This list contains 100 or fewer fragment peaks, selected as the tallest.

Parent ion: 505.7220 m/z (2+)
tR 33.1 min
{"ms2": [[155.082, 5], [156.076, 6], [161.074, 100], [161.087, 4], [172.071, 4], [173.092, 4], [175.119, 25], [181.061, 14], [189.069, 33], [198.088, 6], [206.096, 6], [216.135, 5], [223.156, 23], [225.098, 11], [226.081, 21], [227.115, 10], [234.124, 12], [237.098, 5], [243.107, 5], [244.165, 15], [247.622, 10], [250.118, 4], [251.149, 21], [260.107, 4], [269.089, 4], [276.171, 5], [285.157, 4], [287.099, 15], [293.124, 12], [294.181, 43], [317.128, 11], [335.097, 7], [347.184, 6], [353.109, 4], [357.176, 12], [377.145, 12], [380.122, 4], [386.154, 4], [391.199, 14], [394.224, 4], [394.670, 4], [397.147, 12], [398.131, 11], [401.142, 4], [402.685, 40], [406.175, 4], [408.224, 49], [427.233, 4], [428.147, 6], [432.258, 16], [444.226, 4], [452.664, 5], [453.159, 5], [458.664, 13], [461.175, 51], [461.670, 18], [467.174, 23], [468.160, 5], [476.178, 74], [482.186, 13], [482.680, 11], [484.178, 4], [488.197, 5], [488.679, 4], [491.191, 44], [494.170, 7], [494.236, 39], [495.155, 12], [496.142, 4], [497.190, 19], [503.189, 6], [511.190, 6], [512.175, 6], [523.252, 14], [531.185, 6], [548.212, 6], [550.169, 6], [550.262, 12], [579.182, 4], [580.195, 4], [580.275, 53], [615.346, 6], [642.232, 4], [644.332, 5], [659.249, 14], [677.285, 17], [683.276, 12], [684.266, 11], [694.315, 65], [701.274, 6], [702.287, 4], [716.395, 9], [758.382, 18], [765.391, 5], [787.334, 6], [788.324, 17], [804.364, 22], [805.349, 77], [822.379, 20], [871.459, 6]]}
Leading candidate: GMQNGDNFK 99%
Formula: C41H63N13O15S
Monoisotopic mass: 1009.4287 Da
Precursor mass error: +0.7 ppm
Backbone bonds with an ion: 6 of 8
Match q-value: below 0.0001
Taxon: Pseudomonas aeruginosa
Measured neutral mass: 1009.429 Da
Residues the ladder does not order: G1-M2, F8-K9
Fragment assignments: 161.074 is a2; 805.349 is y7-NH3; 694.315 is y6; 580.275 is y5; 408.224 is y3; 294.181 is y2; 402.685 is y7-H2O^2; 189.069 is b2; 804.364 is y7-H2O; 822.379 is y7; 677.285 is y6-NH3; 287.099 is internal NGD; 391.199 is y3-NH3; 523.252 is y4; 377.145 is internal DNF; 317.128 is b3; 488.197 is b5; 276.171 is y2-H2O; 401.142 is internal NGDN

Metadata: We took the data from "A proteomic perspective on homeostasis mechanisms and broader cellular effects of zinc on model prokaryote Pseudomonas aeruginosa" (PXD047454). Taxonomy: Pseudomonas aeruginosa PAO1. Sample details: material: cells; medium: M9 minimal medium; time: 16 h (mid-log phase). Proteolysis: trypsin. Note that the instrument was Q Exactive.